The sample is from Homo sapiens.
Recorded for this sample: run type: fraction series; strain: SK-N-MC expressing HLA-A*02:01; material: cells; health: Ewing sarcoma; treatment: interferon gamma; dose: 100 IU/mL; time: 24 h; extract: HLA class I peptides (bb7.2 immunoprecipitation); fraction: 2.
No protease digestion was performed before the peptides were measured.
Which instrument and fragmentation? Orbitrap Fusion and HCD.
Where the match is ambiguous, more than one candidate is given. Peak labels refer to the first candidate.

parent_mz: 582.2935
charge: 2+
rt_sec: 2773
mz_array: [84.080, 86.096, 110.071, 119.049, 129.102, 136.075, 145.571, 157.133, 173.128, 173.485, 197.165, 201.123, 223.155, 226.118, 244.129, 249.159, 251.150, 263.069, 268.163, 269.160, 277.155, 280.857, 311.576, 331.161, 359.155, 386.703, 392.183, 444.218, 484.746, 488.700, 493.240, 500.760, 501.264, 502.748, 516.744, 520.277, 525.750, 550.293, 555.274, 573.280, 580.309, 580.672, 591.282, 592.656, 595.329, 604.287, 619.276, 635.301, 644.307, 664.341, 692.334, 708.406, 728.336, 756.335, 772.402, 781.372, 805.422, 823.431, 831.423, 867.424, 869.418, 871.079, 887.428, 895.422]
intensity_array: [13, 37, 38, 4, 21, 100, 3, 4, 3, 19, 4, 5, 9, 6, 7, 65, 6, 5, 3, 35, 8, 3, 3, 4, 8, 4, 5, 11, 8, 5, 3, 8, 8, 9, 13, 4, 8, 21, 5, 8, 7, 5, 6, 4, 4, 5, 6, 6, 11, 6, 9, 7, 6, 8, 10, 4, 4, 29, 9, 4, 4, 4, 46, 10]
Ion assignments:
- 84.080: imm K-NH3
- 86.096: imm L/I
- 110.071: imm H
- 136.075: imm Y
- 244.129: internal DK
- 249.159: a2
- 251.150: y2-H2O
- 263.069: internal DM[Oxidation]
- 269.160: y2
- 277.155: b2
- 359.155: internal DKD
- 386.703: y6++
- 392.183: b3
- 444.218: y7++
- 500.760: y8++
- 501.264: y8++ isotope
- 516.744: b8++
- 520.277: b4
- 550.293: prec-CH4SO++
- 580.309: y5-CH4SO
- 635.301: b5
- 644.307: y5
- 708.406: y6-CH4SO
- 772.402: y6
- 823.431: y7-CH4SO
- 831.423: b7-CH4SO
- 867.424: a7
- 869.418: y7-H2O
- 887.428: y7
- 895.422: b7
Peptide call: YIDKDM[Oxidation]IHI (99%)
PTMs: oxidation on M6 | Backbone bonds with an ion: 7 of 8 | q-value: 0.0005 | Neutral mass: 1162.572 Da | Stretches of unproven order: M6-I7